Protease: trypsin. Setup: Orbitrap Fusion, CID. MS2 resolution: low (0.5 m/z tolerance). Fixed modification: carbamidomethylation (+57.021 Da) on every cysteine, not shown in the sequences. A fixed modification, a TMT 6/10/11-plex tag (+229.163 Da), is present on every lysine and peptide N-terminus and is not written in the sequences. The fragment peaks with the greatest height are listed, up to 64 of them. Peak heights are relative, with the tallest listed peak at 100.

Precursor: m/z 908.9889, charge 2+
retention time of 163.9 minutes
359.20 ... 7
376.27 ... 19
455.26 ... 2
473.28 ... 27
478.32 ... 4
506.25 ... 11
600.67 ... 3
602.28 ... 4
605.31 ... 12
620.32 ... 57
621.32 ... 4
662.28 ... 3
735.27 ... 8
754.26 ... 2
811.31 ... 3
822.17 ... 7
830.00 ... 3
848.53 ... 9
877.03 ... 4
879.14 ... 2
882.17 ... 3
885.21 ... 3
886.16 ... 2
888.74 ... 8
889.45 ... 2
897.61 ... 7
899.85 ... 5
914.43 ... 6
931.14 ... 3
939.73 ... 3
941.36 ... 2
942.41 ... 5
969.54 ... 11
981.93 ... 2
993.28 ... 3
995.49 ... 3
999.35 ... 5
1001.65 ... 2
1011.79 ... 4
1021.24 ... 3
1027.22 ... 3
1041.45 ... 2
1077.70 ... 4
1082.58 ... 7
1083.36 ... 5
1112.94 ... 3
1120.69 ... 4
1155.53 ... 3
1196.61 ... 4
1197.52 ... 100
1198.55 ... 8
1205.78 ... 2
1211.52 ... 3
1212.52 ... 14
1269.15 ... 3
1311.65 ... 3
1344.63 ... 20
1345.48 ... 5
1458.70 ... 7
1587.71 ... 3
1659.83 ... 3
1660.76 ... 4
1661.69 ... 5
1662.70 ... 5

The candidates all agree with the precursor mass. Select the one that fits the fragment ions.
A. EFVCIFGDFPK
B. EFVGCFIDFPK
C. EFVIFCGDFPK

Answer: B

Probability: 0.99
Fragment assignments: 376.27 -> y1, 473.28 -> y2, 620.32 -> y3, 735.27 -> y4, 848.53 -> y5, 995.49 -> y6, 1155.53 -> y7, 1212.52 -> y8, 1311.65 -> y9, 1458.70 -> y10, 506.25 -> b2, 605.31 -> b3, 662.28 -> b4, 969.54 -> b6, 1082.58 -> b7, 1197.52 -> b8, 1344.63 -> b9, 455.26 -> y2-H2O, 602.28 -> y3-H2O, 478.32 -> a2, 621.32 -> y3 iso1, 1198.55 -> b8 iso1, 1345.48 -> b9 iso1